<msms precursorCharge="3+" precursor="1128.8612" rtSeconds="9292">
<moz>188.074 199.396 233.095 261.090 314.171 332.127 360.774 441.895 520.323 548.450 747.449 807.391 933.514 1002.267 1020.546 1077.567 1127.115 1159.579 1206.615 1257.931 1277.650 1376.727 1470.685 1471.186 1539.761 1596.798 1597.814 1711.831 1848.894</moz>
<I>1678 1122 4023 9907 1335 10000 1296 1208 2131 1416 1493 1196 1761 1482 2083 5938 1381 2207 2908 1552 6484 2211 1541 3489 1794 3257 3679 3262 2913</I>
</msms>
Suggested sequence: MEALSDGYAEGLALDHN[Deamidated]GYVAEGSGENIFVVR
Conf.: 0.98
Alternative assignments: none close
PTMs: deamidation on N17
Monoisotopic mass: 3383.5616 Da
Precursor error: +0.1 ppm
Bonds covered: 15 of 31
From protein: Branched-chain-amino-acid aminotransferase (ilvE, Q8KC21)
Residues: 170-201
Species: Chlorobaculum tepidum
Neutral mass: 3383.562 Da
Order not fixed by the main ion series: M1-E2, S5-E10, G11-D15, G18-Y19, G25-E26, N27-I28, F29-R32
Assigned peaks:
y4: 520.323
y6 +NI: 747.449
y8 +GE: 933.514
y9 +S: 1020.546
y10 +G: 1077.567
y11 +E: 1206.615
y12 +A: 1277.650
y13 +V: 1376.727
y15 +GY: 1596.798
y16 +N[Deamidated]: 1711.831
y17 +H: 1848.894
y22(2+): 1159.579
y28(2+): 1470.685
b2 +ME: 261.090
b3 +A: 332.127
a2: 233.095
internal EAL: 314.171
y28(2+) 13C: 1471.186
y15 13C: 1597.814

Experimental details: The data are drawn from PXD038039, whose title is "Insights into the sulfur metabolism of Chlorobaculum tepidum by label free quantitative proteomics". Sample source (organism): Chlorobaculum tepidum TLS. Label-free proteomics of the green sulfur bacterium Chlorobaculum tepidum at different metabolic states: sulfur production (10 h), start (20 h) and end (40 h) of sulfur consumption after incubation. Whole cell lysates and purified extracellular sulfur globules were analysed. Proteolytic enzyme: trypsin. Precursor fragmentation: HCD.